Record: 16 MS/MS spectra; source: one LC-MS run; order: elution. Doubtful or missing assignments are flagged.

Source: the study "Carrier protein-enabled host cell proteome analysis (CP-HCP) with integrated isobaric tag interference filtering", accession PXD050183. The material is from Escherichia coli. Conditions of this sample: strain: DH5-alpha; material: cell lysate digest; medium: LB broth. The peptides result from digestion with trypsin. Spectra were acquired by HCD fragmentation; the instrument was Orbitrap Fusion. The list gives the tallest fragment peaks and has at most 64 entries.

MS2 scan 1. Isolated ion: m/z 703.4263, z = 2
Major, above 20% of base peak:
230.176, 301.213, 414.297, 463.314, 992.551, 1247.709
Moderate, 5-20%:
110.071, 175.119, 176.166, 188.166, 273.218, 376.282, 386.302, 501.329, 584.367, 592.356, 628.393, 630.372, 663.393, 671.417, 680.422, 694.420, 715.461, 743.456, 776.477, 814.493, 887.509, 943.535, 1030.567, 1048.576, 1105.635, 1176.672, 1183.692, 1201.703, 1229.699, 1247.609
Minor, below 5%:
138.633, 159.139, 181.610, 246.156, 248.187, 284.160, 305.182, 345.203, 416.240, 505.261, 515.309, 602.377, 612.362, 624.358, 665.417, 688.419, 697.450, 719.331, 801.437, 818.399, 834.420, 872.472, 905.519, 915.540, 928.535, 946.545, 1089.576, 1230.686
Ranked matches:
1. [+229.1629]-AIST[+27.9949]IAESK[+229.1629] (probable, 90%)
Monoisotopic mass: 1404.8230 Da; Explained intensity: 49%; Neutral mass: 1404.838 Da; Order taken from the database: none
Peak identities:
y1 376.28
y2 463.31
y3 592.36
y4 663.39
y5 776.48
y6 905.52
y7 992.55
y8 1105.64
b1 301.21
b2 414.30
b3 501.33
b4 630.37
b5 743.46
b6 814.49
b7 943.54
b8 1030.57
y6-H2O 887.51
b4-H2O 612.36
a1 273.22
a2 386.30
a4 602.38
a5 715.46
a7 915.54
parent-H2O²⁺ 694.42

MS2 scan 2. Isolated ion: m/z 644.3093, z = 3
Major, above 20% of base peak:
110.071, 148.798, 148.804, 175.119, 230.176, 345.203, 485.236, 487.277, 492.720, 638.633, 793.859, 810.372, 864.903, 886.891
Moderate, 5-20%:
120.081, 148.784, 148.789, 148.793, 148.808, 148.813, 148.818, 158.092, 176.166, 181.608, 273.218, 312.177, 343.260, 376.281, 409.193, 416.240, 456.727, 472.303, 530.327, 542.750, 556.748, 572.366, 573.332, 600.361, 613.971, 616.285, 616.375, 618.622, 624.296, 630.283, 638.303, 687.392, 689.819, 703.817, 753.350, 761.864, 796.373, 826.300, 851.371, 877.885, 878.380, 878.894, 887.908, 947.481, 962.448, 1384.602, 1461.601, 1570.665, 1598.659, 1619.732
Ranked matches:
1. [+229.1629]-DAALSC[+57.0215]DQFFVNHR with a sodium ion in place of a proton (+21.982 Da) (unlocalised) (probable, 90%)
Neutral mass: 1929.906 Da
Peak identities:
y1 175.12
y2 312.18
y7 947.48
y8²⁺ 542.75
y13²⁺ 793.86
b1 345.20
b2 416.24
b3 487.28
b4 600.36
b5 687.39
b12 1619.73
b13²⁺ 878.89
y1-NH3 158.09
y3-NH3 409.19
parent-H2O³⁺ 638.30
parent-NH3³⁺ 638.63
H immonium 110.07
F immonium 120.08

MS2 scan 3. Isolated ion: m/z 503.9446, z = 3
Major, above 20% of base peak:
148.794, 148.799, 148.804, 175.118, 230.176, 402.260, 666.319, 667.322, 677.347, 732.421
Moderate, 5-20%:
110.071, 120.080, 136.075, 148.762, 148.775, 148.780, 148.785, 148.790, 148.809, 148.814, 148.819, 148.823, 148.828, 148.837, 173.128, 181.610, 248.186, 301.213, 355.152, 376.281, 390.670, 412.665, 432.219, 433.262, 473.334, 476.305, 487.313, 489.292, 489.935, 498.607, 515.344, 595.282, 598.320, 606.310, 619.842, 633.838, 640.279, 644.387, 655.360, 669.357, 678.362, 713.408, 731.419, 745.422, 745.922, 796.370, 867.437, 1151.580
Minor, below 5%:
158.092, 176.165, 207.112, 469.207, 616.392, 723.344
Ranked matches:
1. [+229.1629]-ATLESIAYQT[+27.9949]R (probable, 85%)
Monoisotopic mass: 1508.8038 Da; Explained intensity: 25%; Neutral mass: 1508.812 Da; Order taken from the database: Q9-T10
Peak identities:
y1 175.12
y3 432.22
y4 595.28
y5 666.32
b1 301.21
b2 402.26
b3 515.34
b4 644.39
b5 731.42
y1-NH3 158.09
b5-H2O 713.41
a4 616.39
Y immonium 136.08

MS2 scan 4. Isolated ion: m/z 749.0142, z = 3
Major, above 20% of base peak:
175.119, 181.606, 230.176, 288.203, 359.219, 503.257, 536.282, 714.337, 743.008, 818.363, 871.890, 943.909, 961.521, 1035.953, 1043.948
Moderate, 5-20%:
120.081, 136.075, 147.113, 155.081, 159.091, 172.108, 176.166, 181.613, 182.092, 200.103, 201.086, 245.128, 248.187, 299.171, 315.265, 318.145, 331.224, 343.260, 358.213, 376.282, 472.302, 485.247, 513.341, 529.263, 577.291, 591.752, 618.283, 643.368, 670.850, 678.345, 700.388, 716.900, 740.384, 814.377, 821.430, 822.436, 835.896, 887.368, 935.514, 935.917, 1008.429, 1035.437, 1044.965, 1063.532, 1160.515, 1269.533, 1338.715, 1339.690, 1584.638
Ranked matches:
1. [+229.1629]-EIGNGFSELNDAEDQAER plus a sodium ion in place of a proton (+21.982 Da), site not determined (probable, 90%)
Neutral mass: 2244.021 Da
Peak identities:
y1 175.12
y4 503.26
y5 618.28
y7 818.36
y10 1160.52
y16²⁺ 887.37
y17²⁺ 943.91
b5 700.39
y4-H2O 485.25
parent-H2O³⁺ 743.01
F immonium 120.08

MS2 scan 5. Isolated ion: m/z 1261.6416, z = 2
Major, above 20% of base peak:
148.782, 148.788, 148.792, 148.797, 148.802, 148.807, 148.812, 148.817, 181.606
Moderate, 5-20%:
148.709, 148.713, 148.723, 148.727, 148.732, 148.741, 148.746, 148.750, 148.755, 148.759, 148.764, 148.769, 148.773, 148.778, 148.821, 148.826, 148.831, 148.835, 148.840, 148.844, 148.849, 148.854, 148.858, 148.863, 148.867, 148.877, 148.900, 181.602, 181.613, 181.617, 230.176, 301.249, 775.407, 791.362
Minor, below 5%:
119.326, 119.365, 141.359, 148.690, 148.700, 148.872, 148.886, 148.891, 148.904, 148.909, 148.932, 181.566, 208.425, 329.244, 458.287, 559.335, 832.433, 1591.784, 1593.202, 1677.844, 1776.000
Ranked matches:
1. [+229.1629]-VETTDGVVQLSGTVDSQAQSDR via the M+1 peak (uncertain, 55%)
Neutral mass: 2521.269 Da (M+1 peak)
Peak identities:
y7 791.36
b1 329.24
b2 458.29
b3 559.34
b5 775.41
b6 832.43
a1 301.25

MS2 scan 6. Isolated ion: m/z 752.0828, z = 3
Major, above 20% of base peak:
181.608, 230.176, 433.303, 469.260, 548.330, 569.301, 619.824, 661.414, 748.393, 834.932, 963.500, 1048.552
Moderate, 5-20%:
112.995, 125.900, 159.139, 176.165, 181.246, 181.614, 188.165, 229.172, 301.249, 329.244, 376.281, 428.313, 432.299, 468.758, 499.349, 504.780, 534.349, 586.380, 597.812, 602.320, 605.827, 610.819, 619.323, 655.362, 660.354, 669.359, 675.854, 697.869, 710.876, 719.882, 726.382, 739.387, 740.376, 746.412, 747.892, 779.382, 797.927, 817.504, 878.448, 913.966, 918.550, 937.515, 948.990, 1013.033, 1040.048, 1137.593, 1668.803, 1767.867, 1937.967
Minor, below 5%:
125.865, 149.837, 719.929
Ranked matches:
1. [+229.1629]-VVASPGQGQQFEIQASK[+229.1629] with a sodium ion in place of a proton (+21.982 Da); the site is not settled (uncertain, 40%)
Neutral mass: 2253.227 Da
Peak identities:
y1 376.28
y3 534.35
y13²⁺ 834.93
y14²⁺ 878.45
y15²⁺ 913.97
y16²⁺ 963.50
b1 329.24
b2 428.31
b3 499.35
b4 586.38
a1 301.25
parent-NH3³⁺ 746.41

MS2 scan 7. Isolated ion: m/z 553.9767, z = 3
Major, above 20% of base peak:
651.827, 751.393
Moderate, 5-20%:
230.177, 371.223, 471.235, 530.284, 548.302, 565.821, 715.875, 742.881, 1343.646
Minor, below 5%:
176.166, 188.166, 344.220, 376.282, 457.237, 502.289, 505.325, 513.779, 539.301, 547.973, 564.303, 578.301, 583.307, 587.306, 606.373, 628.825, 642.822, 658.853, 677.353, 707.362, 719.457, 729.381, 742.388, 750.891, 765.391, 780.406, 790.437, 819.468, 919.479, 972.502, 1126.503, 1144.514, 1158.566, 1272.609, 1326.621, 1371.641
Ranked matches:
1. [+229.1629]-NGEFIEITEK[+229.1629] plus a sodium ion in place of a proton (+21.982 Da), site not determined (probable, 90%)
Neutral mass: 1658.908 Da
Peak identities:
y1 376.28
y2 505.33
y3 606.37
y4 719.46
y7²⁺ 565.82
y9²⁺ 658.85
b1 344.22
b3 530.28
b4 677.35
b5 790.44
a3 502.29
parent-H2O³⁺ 547.97
parent-NH3³⁺ 548.30

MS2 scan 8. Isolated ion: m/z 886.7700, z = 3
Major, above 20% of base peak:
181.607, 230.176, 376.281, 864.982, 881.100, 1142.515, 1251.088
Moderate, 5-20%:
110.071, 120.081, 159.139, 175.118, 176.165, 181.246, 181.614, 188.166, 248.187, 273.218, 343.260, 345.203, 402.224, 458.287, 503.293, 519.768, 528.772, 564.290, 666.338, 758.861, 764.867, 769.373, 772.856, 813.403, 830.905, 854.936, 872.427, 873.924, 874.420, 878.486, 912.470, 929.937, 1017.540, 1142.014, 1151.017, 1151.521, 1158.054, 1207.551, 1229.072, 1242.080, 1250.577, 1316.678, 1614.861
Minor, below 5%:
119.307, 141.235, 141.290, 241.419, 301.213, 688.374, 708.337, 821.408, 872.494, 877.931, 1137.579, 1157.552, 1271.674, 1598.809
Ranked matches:
1. [+229.1629]-DGYTFVSHQQEVGTGYFDK[+229.1629] with a sodium ion in place of a proton (+21.982 Da) (unlocalised) (outside chance, 35%)
Neutral mass: 2657.288 Da
Peak identities:
y1 376.28
y7²⁺ 519.77
y8 1137.58
y13²⁺ 873.92
y18²⁺ 1157.55
b1 345.20
b2 402.22
b4 666.34
b5 813.40
b6 912.47
b18²⁺ 1142.01
y12-H2O²⁺ 821.41
b13-NH3²⁺ 830.91
parent-NH3³⁺ 881.10
H immonium 110.07
F immonium 120.08
y13²⁺ isotope 874.42

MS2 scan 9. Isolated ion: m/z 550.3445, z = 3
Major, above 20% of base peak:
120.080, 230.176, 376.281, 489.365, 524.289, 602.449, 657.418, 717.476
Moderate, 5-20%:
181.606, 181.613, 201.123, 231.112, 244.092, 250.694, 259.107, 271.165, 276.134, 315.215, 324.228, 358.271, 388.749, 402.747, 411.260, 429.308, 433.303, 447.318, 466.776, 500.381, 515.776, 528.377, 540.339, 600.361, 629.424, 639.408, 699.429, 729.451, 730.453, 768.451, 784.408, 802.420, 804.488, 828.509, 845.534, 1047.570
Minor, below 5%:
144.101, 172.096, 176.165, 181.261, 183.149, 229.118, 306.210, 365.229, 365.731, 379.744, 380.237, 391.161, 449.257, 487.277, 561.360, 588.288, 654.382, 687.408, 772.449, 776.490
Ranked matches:
1. K[+229.1629]AVEFQDILK[+229.1629] (favoured, 70%)
2. [+229.1629]-KAVEFQDILK[+229.1629] (outside chance, 30%)
Neutral mass: 1648.012 Da
Peak identities for the leading candidate:
y1 376.28
y2 489.37
y3 602.45
y4 717.48
y5 845.53
b2 429.31
b3 528.38
b4 657.42
b5 804.49
b5²⁺ 402.75
b6²⁺ 466.78
b7 1047.57
b7²⁺ 524.29
y5-NH3 828.51
b4-H2O 639.41
b7-NH3²⁺ 515.78
a3 500.38
a4 629.42
a5 776.49
internal QD 244.09
F immonium 120.08

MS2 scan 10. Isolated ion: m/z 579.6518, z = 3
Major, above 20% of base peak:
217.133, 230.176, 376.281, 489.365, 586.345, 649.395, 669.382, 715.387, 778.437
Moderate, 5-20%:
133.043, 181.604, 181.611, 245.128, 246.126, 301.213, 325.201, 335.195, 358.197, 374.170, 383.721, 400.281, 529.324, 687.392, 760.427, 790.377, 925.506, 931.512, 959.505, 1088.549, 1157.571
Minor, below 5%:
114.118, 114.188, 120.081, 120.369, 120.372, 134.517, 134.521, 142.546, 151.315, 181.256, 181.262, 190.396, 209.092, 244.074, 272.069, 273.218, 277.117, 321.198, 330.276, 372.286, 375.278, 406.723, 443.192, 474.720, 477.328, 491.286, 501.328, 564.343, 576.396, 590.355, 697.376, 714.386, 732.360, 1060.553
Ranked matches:
1. [+229.1629]-AVEGT[+27.9949]PFEC[+57.0215]LK[+229.1629] (probable, 90%)
Monoisotopic mass: 1735.9221 Da; Explained intensity: 66%; Neutral mass: 1735.934 Da; Order taken from the database: none
Peak identities:
y1 376.28
y2 489.37
y3 649.40
y3²⁺ 325.20
y4 778.44
y5 925.51
b1 301.21
b2 400.28
b3 529.32
b4 586.35
b5 715.39
b7 959.51
b8 1088.55
y4-H2O 760.43
b5-H2O 697.38
a1 273.22
a2 372.29
a3 501.33
a5 687.39
a7 931.51
a8 1060.55
F immonium 120.08
C(cam) immonium 133.04

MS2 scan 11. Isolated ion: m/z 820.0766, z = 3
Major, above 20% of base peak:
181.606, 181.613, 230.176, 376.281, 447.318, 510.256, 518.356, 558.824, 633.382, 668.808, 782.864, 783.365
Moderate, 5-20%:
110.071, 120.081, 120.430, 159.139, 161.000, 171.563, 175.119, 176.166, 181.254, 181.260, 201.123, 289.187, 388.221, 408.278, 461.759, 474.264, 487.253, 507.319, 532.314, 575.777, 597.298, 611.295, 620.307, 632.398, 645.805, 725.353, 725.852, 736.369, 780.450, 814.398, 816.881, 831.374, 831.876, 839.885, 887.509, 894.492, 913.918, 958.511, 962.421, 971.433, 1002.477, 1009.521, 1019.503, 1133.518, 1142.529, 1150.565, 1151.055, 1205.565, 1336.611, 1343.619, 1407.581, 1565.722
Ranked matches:
1. [+229.1629]-YRPET[+27.9949]DMADLDNFDAAK[+229.1629] (probable, 90%)
Monoisotopic mass: 2457.1888 Da; Explained intensity: 66%; Neutral mass: 2457.208 Da; Order taken from the database: Y1-E4, T5-D6
Peak identities:
y1 376.28
y2 447.32
y3 518.36
y4 633.38
y5 780.45
y6 894.49
y7 1009.52
b4²⁺ 388.22
b6 1019.50
b6²⁺ 510.26
b7²⁺ 575.78
b8²⁺ 611.30
b9 1336.61
b9²⁺ 668.81
b10²⁺ 725.35
b11²⁺ 782.86
b12²⁺ 839.89
b2-NH3 532.31
b6-NH3 1002.48
b7-NH3 1133.52
b12-NH3²⁺ 831.37
b14-NH3²⁺ 962.42
parent-NH3³⁺ 814.40
F immonium 120.08
b10²⁺ isotope 725.85
b11²⁺ isotope 783.37
b12-NH3²⁺ isotope 831.88

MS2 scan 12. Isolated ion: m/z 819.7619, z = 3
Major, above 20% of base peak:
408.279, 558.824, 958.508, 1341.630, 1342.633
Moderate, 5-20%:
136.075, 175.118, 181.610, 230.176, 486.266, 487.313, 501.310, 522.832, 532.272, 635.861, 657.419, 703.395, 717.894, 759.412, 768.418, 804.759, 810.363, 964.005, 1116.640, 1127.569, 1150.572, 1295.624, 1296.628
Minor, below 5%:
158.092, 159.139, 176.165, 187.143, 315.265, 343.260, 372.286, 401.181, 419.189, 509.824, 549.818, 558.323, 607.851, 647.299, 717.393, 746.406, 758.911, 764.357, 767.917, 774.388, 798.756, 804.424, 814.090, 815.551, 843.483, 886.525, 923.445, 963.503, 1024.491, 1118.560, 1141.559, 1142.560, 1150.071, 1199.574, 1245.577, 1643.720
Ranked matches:
1. [+229.1629]-LK[+229.1629]DGEDPGYTLYDLS[+27.9949]ER (probable, 90%)
Monoisotopic mass: 2456.2477 Da; Explained intensity: 58%; Neutral mass: 2456.264 Da; Order taken from the database: K2-D3, G4-E5, P7-G8, S15-E16
Peak identities:
y1 175.12
y3 419.19
y4 532.27
y5 647.30
y6 810.36
y7 923.45
y8 1024.49
y11 1341.63
b1 343.26
b3 815.55
b3²⁺ 408.28
b5²⁺ 501.31
b6 1116.64
b6²⁺ 558.82
b8²⁺ 635.86
b9²⁺ 717.39
b10²⁺ 767.92
b13²⁺ 963.50
y1-NH3 158.09
y3-H2O 401.18
b6-H2O²⁺ 549.82
b10-H2O²⁺ 758.91
b10-NH3²⁺ 759.41
a1 315.27
parent-NH3³⁺ 814.09
Y immonium 136.08
b9²⁺ isotope 717.89
b10²⁺ isotope 768.42
y11 isotope 1342.63

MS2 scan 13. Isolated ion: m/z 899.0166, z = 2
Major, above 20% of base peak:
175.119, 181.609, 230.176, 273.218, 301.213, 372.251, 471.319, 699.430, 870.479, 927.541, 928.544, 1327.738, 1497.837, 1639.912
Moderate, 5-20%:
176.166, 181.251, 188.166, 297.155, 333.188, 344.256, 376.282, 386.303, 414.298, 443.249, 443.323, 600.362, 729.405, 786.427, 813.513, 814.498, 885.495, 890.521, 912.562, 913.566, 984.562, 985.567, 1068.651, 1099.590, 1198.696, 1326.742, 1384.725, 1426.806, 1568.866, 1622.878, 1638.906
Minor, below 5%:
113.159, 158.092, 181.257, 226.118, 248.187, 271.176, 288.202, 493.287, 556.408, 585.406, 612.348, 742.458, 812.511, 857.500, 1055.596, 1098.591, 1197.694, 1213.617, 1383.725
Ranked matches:
1. [+229.1629]-AIGIDIDPQAIQASR (secure, 99%)
Monoisotopic mass: 1795.9995 Da; Explained intensity: 30%; Neutral mass: 1796.019 Da; Order taken from the database: A1-I2, P8-Q12, A13-S14
Peak identities:
y1 175.12
y3 333.19
y8 870.48
y10 1098.59
y11 1213.62
y13 1383.73
b2 414.30
b3 471.32
b5 699.43
b6 812.51
b7 927.54
b14 1622.88
y1-NH3 158.09
a2 386.30
a3 443.32
internal PQA 297.16

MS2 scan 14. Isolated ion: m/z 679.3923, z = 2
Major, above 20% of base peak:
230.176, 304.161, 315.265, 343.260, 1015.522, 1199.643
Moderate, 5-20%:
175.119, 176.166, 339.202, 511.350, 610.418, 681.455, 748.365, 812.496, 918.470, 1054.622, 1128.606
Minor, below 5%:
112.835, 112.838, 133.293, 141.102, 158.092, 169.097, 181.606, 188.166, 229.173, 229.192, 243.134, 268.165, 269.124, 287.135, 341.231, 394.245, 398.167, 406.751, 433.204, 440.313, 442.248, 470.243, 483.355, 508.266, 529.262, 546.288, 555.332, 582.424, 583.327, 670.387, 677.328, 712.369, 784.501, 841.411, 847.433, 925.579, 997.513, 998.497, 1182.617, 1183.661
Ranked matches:
1. [+229.1629]-LPAVAMLEER (secure, 99%)
Monoisotopic mass: 1356.7638 Da; Explained intensity: 49%; Neutral mass: 1356.770 Da; Order taken from the database: none
Peak identities:
y1 175.12
y2 304.16
y3 433.20
y4 546.29
y5 677.33
y6 748.37
y7 847.43
y8 918.47
y9 1015.52
y9²⁺ 508.27
b4 610.42
b5 681.46
b6 812.50
b7 925.58
b8 1054.62
b9 1183.66
y1-NH3 158.09
y2-NH3 287.14
y4-NH3 529.26
y9-H2O 997.51
y9-NH3 998.50
parent-H2O²⁺ 670.39
internal PA-CO 141.10
internal PA 169.10
internal LE 243.13
internal PAV 268.17
internal PAVA 339.20
internal PAVAM 470.24
internal PAVAML 583.33

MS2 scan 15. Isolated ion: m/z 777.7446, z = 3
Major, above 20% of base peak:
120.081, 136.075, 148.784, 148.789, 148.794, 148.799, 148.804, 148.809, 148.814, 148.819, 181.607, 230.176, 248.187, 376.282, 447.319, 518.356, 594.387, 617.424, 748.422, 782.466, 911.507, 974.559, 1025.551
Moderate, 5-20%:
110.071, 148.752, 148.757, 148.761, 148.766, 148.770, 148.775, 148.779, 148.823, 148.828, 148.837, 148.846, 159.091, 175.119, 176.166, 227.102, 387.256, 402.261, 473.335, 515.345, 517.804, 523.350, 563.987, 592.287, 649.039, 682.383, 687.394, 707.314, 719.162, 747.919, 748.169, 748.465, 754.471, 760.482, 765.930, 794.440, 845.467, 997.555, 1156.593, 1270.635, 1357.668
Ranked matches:
1. [+229.1629]-ATID[-18.0106]GLENMNSPEMVAAK[+229.1629] (uncertain, 40%)
2. [+229.1629]-ATIDGLE[-18.0106]NMNSPEMVAAK[+229.1629] (outside chance, 25%)
Neutral mass: 2330.212 Da
Peak identities for the leading candidate:
y1 376.28
y2 447.32
y3 518.36
y4 617.42
y5 748.47
y7 974.56
b2 402.26
b3 515.35
b6 782.47
b7 911.51
b8 1025.55
b9 1156.59
b10 1270.64
b11 1357.67
a6 754.47
a8 997.56

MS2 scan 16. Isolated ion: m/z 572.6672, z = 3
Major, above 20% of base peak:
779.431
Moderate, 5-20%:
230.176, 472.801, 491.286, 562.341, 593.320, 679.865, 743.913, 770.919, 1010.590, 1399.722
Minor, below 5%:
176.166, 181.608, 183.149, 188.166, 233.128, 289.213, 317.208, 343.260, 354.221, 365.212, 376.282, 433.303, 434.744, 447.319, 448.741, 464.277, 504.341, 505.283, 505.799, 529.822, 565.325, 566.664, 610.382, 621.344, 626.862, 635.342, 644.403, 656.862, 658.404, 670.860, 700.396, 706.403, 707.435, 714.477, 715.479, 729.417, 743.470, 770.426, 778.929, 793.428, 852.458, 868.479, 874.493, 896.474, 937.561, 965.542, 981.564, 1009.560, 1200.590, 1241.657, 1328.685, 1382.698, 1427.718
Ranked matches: no peptide assigned
Neutral mass: 1714.980 Da